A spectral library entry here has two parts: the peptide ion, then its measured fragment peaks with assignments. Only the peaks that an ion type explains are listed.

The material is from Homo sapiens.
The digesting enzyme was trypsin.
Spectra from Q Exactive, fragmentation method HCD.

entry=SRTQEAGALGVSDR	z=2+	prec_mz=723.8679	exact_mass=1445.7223
Product m/z	RelativeIntensity [%]	label
1272.614	100	b13+
175.119	97	y1+
714.859	54	parent-H2O++
845.447	43	y9+
1203.594	36	y12+
774.409	30	y8+
974.488	24	y10+
227.113	21	b2-NH3+
1070.561	20	b11+
971.487	20	b10+
360.151	19	y3-NH3+
602.287	19	b5+
914.465	19	b9+
533.266	16	y5+
1042.560	15	a11+
801.383	15	b8+
1102.550	13	y11+
377.179	13	y3+
646.351	12	y6+
244.140	11	b2+
1157.589	9	b12+
158.092	9	y1-NH3+
112.087	8	imm(R-NH3)
273.119	8	y2-NH3+
673.325	4	b6+
//
Confidence: 0.99

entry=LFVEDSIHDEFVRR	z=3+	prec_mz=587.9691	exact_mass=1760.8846
Product m/z	RelativeIntensity [%]	label
751.371	100	y12++
233.165	51	a2+
120.081	47	imm(F)
579.803	42	y9++
701.837	40	y11++
824.905	34	y13++
261.160	25	b2+
637.317	23	y10++
175.119	19	y1+
706.398	13	y5+
692.832	11	y11-H2O++
229.118	11	internal VE
742.861	10	y12-NH3++
479.746	7	y7++
219.149	7	internal FV-CO
201.123	6	internal SI
110.071	5	imm(H)
628.805	5	y10-NH3++
816.396	5	y13-NH3++
742.366	4	y12-H2O++
353.702	4	y5++
571.293	4	y9-NH3++
815.899	3	y13-H2O++
536.286	3	y8++
577.356	3	y4+
173.128	3	internal SI-CO
247.144	3	internal FV
821.426	2	y6+
253.093	2	internal HD
689.372	2	y5-NH3+
112.087	2	imm(R-NH3)
958.484	2	y7+
453.210	2	internal DSIH
688.388	2	y5-H2O+
570.798	2	y9-H2O++
//
Confidence: 0.99

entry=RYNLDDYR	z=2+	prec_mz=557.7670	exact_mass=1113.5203
Product m/z	RelativeIntensity [%]	label
338.182	100	y2+
777.350	73	b6+
175.119	23	y1+
760.324	14	b6-NH3+
136.075	11	imm(Y)
662.323	10	b5+
453.210	8	y3+
112.087	8	imm(R-NH3)
958.432	7	y7+
549.255	6	parent-NH3++
645.300	6	b5-NH3+
158.092	3	y1-NH3+
321.156	3	y2-NH3+
157.108	3	y1-H2O+
547.297	2	b4+
795.364	2	y6+
344.148	2	internal LDD
941.409	2	y7-NH3+
//
Confidence: 0.99